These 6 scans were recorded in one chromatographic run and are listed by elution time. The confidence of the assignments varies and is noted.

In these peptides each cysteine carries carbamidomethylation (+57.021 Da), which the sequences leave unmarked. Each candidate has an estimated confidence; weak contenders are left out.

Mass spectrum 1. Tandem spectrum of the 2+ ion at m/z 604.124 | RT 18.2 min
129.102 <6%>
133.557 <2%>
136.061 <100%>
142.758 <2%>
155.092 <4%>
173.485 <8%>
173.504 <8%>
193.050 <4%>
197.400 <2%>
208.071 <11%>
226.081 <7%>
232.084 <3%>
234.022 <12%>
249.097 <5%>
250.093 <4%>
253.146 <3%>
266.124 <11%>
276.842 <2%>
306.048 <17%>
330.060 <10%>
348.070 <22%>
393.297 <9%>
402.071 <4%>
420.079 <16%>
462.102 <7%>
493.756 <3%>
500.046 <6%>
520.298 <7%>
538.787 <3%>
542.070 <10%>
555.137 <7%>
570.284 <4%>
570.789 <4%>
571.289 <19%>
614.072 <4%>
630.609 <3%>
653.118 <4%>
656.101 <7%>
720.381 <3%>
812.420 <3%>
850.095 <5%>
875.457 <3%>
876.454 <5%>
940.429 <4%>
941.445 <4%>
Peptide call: no peptide assigned

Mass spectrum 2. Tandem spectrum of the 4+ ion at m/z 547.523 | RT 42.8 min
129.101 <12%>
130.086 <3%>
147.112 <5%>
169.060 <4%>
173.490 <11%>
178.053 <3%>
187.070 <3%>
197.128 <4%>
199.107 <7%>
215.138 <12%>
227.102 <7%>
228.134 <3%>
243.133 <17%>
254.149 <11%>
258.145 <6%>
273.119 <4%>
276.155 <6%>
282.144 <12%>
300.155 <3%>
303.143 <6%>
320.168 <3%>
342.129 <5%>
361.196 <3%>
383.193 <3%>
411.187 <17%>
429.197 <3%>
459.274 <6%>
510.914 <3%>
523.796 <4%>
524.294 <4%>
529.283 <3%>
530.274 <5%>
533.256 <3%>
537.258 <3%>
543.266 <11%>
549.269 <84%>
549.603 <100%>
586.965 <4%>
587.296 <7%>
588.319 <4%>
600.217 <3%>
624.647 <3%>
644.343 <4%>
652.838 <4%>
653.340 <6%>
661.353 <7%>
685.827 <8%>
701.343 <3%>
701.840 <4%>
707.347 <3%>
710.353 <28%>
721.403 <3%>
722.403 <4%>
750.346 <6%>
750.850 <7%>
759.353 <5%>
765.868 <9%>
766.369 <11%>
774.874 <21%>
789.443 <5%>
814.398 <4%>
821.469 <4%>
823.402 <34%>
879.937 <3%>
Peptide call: unknown

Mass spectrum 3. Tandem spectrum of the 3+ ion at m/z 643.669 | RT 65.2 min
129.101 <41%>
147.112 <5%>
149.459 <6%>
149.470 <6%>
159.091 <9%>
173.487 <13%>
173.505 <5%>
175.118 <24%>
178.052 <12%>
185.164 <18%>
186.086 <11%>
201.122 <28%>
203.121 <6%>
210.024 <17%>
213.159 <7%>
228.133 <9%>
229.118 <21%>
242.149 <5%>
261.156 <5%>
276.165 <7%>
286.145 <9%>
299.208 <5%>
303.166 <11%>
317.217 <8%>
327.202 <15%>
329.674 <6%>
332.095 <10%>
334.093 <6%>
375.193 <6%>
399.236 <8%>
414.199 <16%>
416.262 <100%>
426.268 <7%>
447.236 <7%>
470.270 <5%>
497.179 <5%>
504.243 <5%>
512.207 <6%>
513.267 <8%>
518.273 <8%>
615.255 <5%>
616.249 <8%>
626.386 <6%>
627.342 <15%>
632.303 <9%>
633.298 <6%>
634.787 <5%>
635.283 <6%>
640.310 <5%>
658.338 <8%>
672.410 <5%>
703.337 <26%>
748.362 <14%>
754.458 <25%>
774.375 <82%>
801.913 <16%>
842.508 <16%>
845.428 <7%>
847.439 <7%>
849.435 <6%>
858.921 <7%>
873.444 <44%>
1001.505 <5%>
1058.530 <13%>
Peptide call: VTLSQENTQDSLPLQQK
P(correct): 0.65
Runners-up: something unlisted, probability 0.35
Peak identities: 129.101 (y1-H2O) | 147.112 (y1) | 201.122 (b2) | 658.338 (b6)

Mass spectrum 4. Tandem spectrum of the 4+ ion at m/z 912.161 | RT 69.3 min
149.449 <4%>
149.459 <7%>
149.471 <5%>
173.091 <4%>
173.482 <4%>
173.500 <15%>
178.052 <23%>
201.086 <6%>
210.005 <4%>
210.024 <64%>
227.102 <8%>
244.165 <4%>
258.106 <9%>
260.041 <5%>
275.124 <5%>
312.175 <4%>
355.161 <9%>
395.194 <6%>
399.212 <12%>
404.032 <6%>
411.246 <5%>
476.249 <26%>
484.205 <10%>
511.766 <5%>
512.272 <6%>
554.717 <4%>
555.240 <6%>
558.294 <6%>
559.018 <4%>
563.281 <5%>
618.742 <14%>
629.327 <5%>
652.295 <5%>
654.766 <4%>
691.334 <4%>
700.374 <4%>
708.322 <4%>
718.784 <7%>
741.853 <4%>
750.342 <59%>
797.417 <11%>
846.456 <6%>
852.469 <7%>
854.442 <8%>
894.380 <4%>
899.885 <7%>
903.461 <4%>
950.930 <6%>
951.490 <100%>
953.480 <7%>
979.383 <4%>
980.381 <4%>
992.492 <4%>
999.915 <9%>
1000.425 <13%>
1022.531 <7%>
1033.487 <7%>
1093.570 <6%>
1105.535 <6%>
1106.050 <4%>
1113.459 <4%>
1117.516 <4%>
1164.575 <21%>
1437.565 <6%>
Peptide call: unknown

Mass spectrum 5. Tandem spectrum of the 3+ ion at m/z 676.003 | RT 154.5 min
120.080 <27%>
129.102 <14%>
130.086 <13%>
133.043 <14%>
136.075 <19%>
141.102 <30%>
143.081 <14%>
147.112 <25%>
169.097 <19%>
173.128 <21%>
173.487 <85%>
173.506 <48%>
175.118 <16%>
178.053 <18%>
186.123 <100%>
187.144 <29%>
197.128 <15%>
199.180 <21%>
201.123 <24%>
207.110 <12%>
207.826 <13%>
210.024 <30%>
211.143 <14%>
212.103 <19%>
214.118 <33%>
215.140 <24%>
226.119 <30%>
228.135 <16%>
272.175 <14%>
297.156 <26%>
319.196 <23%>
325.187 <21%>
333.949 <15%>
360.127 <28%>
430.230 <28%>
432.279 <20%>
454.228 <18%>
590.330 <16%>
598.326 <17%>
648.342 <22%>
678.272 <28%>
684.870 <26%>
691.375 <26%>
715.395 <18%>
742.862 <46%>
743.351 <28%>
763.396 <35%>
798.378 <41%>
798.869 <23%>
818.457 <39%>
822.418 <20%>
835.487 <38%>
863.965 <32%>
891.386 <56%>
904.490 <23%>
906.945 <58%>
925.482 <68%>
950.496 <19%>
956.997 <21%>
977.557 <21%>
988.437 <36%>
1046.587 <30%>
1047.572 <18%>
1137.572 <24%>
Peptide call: unassigned

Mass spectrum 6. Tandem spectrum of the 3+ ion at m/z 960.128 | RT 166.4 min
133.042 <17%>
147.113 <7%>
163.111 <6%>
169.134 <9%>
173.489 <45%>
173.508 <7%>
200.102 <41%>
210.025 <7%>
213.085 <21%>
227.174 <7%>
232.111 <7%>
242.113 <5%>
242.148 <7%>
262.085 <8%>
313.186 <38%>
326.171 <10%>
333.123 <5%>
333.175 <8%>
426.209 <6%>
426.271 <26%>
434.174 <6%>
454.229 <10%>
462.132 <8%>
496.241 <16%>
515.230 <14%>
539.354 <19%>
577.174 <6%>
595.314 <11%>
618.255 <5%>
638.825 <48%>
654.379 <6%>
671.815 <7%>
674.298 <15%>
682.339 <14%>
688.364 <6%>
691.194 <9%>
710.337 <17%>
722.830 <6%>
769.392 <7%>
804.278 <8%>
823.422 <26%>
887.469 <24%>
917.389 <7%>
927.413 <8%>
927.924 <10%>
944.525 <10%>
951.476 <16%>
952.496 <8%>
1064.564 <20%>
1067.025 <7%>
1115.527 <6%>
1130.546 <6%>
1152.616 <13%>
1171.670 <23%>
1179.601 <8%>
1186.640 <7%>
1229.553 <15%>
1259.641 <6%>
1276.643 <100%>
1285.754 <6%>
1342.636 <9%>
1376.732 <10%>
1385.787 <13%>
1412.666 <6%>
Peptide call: no confident match
Part of the spectrum fits: AQILLDCGEDNICVPDLQLDVYGEK (3+), giving 147.113 (y1) | 200.102 (b2) | 313.186 (b3) | 333.175 (y3) | 426.271 (b4) | 496.241 (y4) | 539.354 (b5) | 654.379 (b6) | 710.337 (y6) | 823.422 (y7) | 951.476 (y8) | 1064.564 (y9) | 1229.553 (b11) | 1276.643 (y11) | 1342.636 (b12)

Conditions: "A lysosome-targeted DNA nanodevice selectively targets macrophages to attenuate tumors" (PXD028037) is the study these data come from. Taxon: Mus musculus. Cells lysed in 4% sodium deoxycholate, reduced with DTT, alkylated with iodoacetamide, trypsin digested overnight, SDC removed by TFA precipitation, desalted on Oasis HLB µElution plate; LC-MS/MS on Orbitrap Fusion Lumos. The sample was digested using trypsin. Which instrument and fragmentation? Orbitrap Fusion Lumos and HCD.